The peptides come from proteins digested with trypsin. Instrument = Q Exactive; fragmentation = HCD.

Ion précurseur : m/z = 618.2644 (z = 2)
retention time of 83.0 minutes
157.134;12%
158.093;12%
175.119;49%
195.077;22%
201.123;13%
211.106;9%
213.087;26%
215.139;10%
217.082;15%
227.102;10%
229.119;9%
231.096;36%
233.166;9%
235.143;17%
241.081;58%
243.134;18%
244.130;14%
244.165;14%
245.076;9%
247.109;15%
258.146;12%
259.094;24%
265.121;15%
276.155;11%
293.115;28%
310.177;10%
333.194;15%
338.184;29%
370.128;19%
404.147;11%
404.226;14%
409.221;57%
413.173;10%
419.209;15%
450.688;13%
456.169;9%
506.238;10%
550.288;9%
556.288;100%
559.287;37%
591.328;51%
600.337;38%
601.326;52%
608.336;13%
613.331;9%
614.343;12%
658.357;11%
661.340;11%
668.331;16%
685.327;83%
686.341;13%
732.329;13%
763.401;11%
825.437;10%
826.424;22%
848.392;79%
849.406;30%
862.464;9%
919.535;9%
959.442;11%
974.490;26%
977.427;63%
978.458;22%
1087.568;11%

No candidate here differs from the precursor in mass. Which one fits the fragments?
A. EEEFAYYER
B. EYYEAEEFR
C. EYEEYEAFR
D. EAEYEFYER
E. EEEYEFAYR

Pick E, EEEYEFAYR.

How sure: 0.99
Annotated peaks: 556.288: y4; 685.327: y5; 848.392: y6; 977.427: y7; 241.081: b2-H2O; 409.221: y3; 175.119: y1; 231.096: a2; 338.184: y2; 293.115: int EY; 259.094: b2; 370.128: b3-H2O; 265.121: int EY-CO; 158.093: y1-NH3; 959.442: y7-H2O